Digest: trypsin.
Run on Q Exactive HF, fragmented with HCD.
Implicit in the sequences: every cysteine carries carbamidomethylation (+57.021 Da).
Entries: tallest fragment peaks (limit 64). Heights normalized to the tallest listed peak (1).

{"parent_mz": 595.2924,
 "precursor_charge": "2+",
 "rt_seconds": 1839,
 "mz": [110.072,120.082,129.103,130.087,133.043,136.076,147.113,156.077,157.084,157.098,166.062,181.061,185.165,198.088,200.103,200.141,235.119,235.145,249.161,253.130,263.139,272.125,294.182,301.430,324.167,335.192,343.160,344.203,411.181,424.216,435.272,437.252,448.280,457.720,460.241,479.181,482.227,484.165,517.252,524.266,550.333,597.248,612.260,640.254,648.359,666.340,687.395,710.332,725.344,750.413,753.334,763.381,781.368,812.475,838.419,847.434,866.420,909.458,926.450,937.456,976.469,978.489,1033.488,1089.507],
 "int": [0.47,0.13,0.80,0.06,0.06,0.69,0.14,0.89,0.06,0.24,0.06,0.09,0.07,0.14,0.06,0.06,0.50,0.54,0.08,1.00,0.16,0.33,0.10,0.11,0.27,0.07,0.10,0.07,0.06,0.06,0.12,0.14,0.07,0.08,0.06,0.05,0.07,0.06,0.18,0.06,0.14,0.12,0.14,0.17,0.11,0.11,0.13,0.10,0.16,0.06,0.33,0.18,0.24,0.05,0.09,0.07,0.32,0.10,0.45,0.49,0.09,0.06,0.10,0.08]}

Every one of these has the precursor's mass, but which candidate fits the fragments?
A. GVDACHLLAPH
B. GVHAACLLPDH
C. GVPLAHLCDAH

A
Count the b and y ions that match: 18 for A, 5 for B and 4 for C.

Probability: 0.99
Fragment ions: [(110.072, "Imm-H"), (129.103, "a2"), (133.043, "Imm-C(cam)"), (156.077, "y1"), (157.098, "b2"), (235.119, "y2-H2O"), (253.130, "y2"), (272.125, "b3"), (324.167, "y3"), (343.160, "b4"), (344.203, "y6 2+"), (411.181, "internal CHL"), (424.216, "y7 2+"), (435.272, "internal HLLA"), (437.252, "y4"), (484.165, "internal DACH"), (517.252, "y9 2+"), (524.266, "internal CHLL"), (550.333, "y5"), (612.260, "a6"), (640.254, "b6"), (687.395, "y6"), (725.344, "a7"), (753.334, "b7"), (847.434, "y7"), (866.420, "b8"), (909.458, "a9"), (937.456, "b9"), (1033.488, "y9")]